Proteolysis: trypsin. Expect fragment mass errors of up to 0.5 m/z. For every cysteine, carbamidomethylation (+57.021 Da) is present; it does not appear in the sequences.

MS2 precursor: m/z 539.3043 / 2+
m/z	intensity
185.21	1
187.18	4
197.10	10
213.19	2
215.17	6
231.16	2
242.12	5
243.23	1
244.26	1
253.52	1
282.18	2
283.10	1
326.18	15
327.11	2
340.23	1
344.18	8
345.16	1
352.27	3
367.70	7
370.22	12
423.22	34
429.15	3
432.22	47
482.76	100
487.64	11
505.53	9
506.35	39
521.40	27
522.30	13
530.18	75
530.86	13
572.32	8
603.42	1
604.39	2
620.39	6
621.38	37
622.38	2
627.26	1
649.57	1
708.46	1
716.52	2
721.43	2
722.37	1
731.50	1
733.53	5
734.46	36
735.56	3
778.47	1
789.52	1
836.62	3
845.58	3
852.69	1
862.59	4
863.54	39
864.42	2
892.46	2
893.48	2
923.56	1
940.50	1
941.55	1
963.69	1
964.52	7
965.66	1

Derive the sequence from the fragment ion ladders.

A neutral mass of 1076.594 Da follows from the precursor at m/z 539.3043 with charge 2+.

y-ion series, C-terminus onward, starting at 19.018 (water plus a proton):
y ion 242.12: +223.10 = a gap, not read here
y ion 370.22: +128.10 = K/Q
y ion 506.35: +136.13 = a gap, not read here
y ion 621.38: +115.03 = D
y ion 734.46: +113.08 = L/I
y ion 863.54: +129.08 = E
y ion 964.52: +100.98 = T
Step from the last y ion to MH+: 113.08 = L/I

Here is the b series, read from the N-terminus and starting from a proton (1.007):
b2 215.17: +214.16 = a gap that fits D + V, or L/I + T (order open)
b3 344.18: +129.01 = E
b5 572.32: +228.14 = a gap that fits D + L/I, or E + V, or M + P, or N + N (order open)
b7 836.62: +264.30 = a gap that fits T + Y (order open)
From the last b ion to the whole peptide (MH+, less water): 222.97 = a gap, not read here

From these steps alone: LTELD<136.13>(K/Q)<223.10>. L = Leu or Ile.

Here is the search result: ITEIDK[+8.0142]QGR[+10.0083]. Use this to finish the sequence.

- K[+8.0142]: calculated 136.109, observed 136.13
- GR[+10.0083]: calculated 223.131, observed 223.10
The peptide's calculated mass is 1076.594 Da.

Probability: 0.99
Explained peaks:
  187.18 a2
  197.10 b2-H2O
  215.17 b2
  242.12 y2
  326.18 b3-H2O
  344.18 b3
  352.27 y3-H2O
  367.70 y6^2
  370.22 y3
  423.22 y7-H2O^2
  432.22 y7^2
  482.76 y8^2
  506.35 y4
  530.18 precursor-H2O^2
  572.32 b5
  621.38 y5
  622.38 y5 isotope
  716.52 y6-H2O
  734.46 y6
  735.56 y6 isotope
  836.62 b7
  845.58 y7-H2O
  863.54 y7
  864.42 y7 isotope
  964.52 y8
  965.66 y8 isotope